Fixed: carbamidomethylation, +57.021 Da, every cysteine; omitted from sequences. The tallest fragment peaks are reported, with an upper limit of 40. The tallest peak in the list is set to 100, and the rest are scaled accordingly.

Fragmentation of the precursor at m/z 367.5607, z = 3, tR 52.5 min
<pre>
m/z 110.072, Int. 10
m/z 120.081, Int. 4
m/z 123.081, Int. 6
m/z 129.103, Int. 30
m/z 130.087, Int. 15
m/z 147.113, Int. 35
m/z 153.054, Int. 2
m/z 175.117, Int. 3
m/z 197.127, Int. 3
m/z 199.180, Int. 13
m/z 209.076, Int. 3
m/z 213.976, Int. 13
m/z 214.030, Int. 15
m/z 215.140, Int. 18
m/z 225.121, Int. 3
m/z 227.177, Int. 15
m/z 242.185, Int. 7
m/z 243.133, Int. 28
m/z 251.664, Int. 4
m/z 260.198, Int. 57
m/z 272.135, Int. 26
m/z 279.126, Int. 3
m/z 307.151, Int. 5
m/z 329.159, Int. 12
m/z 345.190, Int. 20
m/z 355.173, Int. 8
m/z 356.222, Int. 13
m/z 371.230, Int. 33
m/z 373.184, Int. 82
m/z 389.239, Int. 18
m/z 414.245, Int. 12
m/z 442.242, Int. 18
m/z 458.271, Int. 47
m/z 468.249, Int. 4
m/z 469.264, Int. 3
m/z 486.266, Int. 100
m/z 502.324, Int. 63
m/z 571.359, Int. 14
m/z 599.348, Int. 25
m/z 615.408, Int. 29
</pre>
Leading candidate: IKDKNEILK [medium] or IKDKNIELK [very low]
Fragment ions under the best match:
| m/z | ion |
|---|---|
| 129.103 | y1-H2O |
| 130.087 | y1-NH3 |
| 147.113 | y1 |
| 242.185 | b2 |
| 251.664 | y4(2+) |
| 260.198 | y2 |
| 469.264 | b8-NH3(2+) |
| 486.266 | internal KDKN |
| 502.324 | y4 |
| 571.359 | a5 |
| 599.348 | b5 |

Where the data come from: The specimen is from Bos taurus. Sample details: material: primary hepatocytes; treatment: BCAA supplementation (33% extra valine, leucine, isoleucine); medium: serum-free medium mimicking early postpartum plasma with 1 mM fatty acids; time: 72 h. Protein digestion was performed with trypsin. Measurements were performed with Q Exactive as the instrument.